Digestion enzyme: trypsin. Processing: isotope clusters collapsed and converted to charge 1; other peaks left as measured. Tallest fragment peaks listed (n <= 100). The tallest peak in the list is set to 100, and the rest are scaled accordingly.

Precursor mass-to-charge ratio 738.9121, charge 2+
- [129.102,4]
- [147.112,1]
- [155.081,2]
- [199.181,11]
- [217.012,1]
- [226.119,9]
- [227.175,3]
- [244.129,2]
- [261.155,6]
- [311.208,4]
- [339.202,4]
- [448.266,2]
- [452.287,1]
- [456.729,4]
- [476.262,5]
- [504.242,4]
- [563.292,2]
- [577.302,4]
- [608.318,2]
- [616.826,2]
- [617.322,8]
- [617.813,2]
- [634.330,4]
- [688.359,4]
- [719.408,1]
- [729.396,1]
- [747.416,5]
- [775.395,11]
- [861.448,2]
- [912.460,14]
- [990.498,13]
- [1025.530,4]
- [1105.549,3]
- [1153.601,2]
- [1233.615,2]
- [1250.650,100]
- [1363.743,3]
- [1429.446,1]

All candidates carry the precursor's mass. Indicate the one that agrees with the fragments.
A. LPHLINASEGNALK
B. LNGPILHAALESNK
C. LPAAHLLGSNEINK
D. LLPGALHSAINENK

Answer: D
The matched b and y ions number 2 for A, 3 for B, 4 for C and 15 for D.

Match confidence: 0.99
Labelled peaks:
129.102  y1-H2O
147.112  y1
155.081  internal PG
199.181  a2
226.119  internal PGA
227.175  b2
244.129  y2-NH3
261.155  y2
339.202  internal LPGA
452.287  b5
456.729  y8²⁺
476.262  internal PGALH
504.242  y4
563.292  internal PGALHS
577.302  y11²⁺
616.826  y12-H2O²⁺
617.322  y5
688.359  y6
775.395  y7
912.460  y8
1025.530  y9
1153.601  y11
1233.615  y12-NH3
1250.650  y12
1363.743  y13